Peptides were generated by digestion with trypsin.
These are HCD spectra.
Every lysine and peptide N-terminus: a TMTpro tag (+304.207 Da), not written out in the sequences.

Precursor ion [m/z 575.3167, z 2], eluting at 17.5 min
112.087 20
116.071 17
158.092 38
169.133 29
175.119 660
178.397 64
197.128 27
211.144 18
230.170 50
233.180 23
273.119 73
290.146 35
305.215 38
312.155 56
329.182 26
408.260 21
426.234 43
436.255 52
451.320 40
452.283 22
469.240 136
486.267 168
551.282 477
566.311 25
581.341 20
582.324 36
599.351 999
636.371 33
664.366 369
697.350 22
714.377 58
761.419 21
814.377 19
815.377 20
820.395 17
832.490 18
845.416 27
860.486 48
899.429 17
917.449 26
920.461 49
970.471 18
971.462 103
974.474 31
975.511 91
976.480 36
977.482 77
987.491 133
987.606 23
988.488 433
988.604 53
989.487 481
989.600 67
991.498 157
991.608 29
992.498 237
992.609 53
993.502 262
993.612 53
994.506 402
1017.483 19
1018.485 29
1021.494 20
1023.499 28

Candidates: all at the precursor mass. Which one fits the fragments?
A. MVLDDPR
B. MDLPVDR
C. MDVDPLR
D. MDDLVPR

B fits best. The matched b and y ions number 4 for A, 11 for B, 6 for C and 6 for D.

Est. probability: 0.99
What each peak is:
y5 599.351
y1 175.119
b2 551.282
b3 664.366
y4 486.267
y4-NH3 469.240
b6 975.511
y2-NH3 273.119
y6 714.377
internal PVD 312.155
b1 436.255
b5 860.486
y1-NH3 158.092
cleaved tag 305.215
y5-NH3 582.324
y2 290.146
a3 636.371
internal PV-CO 169.133
internal PV 197.128
precursor-H2O++ 566.311
y6-NH3 697.350
a1 408.260
b4 761.419
y5-H2O 581.341
imm(R-NH3) 112.087
internal LP 211.144
a5 832.490